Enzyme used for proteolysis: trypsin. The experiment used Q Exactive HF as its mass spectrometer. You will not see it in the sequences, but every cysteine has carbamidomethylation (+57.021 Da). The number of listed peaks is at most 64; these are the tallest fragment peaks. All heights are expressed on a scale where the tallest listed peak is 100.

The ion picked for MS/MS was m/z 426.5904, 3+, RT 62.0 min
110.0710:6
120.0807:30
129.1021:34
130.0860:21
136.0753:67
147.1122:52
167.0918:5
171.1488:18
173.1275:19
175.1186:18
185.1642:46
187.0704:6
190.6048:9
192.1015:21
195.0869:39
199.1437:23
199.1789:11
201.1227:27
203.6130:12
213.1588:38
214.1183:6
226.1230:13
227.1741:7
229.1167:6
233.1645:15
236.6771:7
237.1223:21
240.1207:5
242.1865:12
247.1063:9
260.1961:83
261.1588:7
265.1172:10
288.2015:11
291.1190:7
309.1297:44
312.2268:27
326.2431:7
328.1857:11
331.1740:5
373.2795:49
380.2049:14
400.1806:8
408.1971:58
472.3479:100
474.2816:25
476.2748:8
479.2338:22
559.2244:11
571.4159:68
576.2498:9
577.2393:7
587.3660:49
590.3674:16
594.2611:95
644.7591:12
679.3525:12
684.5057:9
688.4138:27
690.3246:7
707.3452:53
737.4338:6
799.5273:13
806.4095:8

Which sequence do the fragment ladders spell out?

The precursor sits at m/z 426.5904 with charge 3+, so the neutral mass is 1276.749 Da.

y series, C-terminal residue first, counted from water plus a proton (19.018):
y1 147.1122: +128.0944 = K
y2 260.1961: +113.0839 = L/I
y3 373.2795: +113.0834 = L/I
y4 472.3479: +99.0684 = V
y5 571.4159: +99.0680 = V
y6 684.5057: +113.0898 = L/I
y7 799.5273: +115.0216 = D
Step from the final y ion to the whole peptide (MH+): 478.23 = a stretch that the mass alone does not identify

The b ladder begins at 1.007 (a proton) and is read from the N-terminus:
b2 195.0869: +194.0796 = a gap that fits G + H (order open)
b3 309.1297: +114.0428 = N
b4 408.1971: +99.0674 = V
b5 479.2338: +71.0367 = A
b6 594.2611: +115.0273 = D
b7 707.3452: +113.0841 = L/I
b8 806.4095: +99.0643 = V

These singly charged ions give only part of the sequence: [194.0796 Da]NVADLVVLLK. L = Leu or Ile.

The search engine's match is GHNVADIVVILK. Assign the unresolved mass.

Gap 194.0796 -> GH (194.080)
Its calculated mass is 1276.750 Da, and the precursor gives 1276.749.

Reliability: confident
Ion assignments: 110.0710 -> imm. H; 129.1021 -> y1-H2O; 130.0860 -> y1-NH3; 147.1122 -> y1; 167.0918 -> a2; 171.1488 -> int(VV-CO); 185.1642 -> int(IV-CO); 187.0704 -> int(AD); 195.0869 -> b2; 199.1437 -> int(VV); 199.1789 -> int(IL-CO); 201.1227 -> int(DI-CO); 213.1588 -> int(IV); 214.1183 -> int(NV); 227.1741 -> int(IL); 229.1167 -> int(DI); 236.6771 -> y4²⁺; 240.1207 -> b5²⁺; 242.1865 -> y2-H2O; 260.1961 -> y2; 291.1190 -> b3-H2O; 309.1297 -> b3; 312.2268 -> int(IVV); 326.2431 -> int(VIL); 328.1857 -> int(DIV); 373.2795 -> y3; 380.2049 -> a4; 400.1806 -> int(NVAD); 408.1971 -> b4; 472.3479 -> y4; 479.2338 -> b5; 571.4159 -> y5; 576.2498 -> b6-H2O; 577.2393 -> b6-NH3; 594.2611 -> b6; 679.3525 -> a7; 684.5057 -> y6; 690.3246 -> b7-NH3; 707.3452 -> b7; 799.5273 -> y7; 806.4095 -> b8